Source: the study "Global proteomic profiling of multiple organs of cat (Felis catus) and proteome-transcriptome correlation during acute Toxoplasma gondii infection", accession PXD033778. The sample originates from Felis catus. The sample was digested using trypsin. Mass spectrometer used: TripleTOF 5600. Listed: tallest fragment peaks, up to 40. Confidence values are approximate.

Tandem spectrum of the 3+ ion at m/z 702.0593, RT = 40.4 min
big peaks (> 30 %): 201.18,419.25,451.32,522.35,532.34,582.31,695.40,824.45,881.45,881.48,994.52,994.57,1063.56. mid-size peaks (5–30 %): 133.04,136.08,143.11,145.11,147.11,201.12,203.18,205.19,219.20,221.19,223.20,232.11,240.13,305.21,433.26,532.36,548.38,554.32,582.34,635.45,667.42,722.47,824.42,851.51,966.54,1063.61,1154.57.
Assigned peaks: {"451.32": "y1", "522.35": "y2", "635.45": "y3", "722.47": "y4", "851.51": "y5", "419.25": "b1", "582.31": "b2", "695.40": "b3", "824.45": "b4", "881.45": "b5", "994.57": "b6", "1154.57": "b7", "554.32": "a2", "667.42": "a3", "201.12": "internal-SL", "133.04": "immonium C(cam)", "136.08": "immonium Y", "305.21": "intact tag"}
Putative peptide: (+304.21)-NYLEGLC(+57.02)VESLAK(+304.21)
Probability correct: 99%
Modifications: an iTRAQ 8-plex tag on the N-terminus, carbamidomethylation on C7 and an iTRAQ 8-plex tag on K13
Molecular formula: C79[13C]14H154N22[15N]2O28S
Calculated mass: 2103.1496 Da
Mass error: +3.1 ppm
Cleavages seen: 12 of 12
Measured neutral mass: 2103.156 Da